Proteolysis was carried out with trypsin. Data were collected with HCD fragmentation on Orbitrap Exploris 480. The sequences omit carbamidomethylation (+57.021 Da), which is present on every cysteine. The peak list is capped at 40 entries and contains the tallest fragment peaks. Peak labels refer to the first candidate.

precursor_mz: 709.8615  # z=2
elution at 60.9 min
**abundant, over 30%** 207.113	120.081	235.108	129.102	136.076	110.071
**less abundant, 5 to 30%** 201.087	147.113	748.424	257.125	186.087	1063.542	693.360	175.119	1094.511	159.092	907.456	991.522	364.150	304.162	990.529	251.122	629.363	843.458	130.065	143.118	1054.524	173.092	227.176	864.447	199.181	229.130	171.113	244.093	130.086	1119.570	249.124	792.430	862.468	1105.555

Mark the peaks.
129.102,y1-H2O
136.076,imm(Y)
201.087,b2
147.113,y1
748.424,y6
173.092,a2
130.086,y1-NH3
862.468,y7
1105.555,y9

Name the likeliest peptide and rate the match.
AELNENPYDILK
ID confidence: 99%